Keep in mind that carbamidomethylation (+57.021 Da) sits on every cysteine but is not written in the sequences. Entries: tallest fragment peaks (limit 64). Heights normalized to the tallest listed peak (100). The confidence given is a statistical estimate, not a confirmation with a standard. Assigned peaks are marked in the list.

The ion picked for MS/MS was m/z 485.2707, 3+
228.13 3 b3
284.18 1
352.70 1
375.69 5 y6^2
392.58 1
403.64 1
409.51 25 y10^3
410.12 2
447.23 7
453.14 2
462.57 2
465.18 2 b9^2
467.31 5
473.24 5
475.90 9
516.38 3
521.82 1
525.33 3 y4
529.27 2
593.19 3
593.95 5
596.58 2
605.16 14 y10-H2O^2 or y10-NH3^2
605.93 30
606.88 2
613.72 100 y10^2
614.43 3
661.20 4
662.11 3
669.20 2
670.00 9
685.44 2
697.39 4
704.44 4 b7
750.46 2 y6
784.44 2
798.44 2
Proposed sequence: GGLPNK[Label:13C(6)15N(2)]EPQIQEK[Label:13C(6)15N(2)] (near certain, 99%)
PTMs: a heavy SILAC label on K6 and a heavy SILAC label on K13
Formula: C50[13C]12H104N14[15N]4O21
Calculated monoisotopic mass: 1452.7907 Da
Explained intensity: 58%
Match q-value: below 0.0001
Source protein: Isoleucine--tRNA ligase (ileS, A6QG93)
Observed mass: 1452.790 Da

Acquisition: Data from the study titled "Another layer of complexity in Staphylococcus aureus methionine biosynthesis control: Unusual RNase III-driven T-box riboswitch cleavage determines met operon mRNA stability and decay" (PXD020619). The sample is from Staphylococcus aureus subsp. aureus str. Newman. Recorded for this sample: strain: Newman; material: cells; medium: chemically defined medium without methionine; treatment: methionine addition after methionine deprivation; dose: 10 mM methionine. Proteins were subjected to digestion with trypsin. The fragment scans are low resolution (about ±0.5 m/z).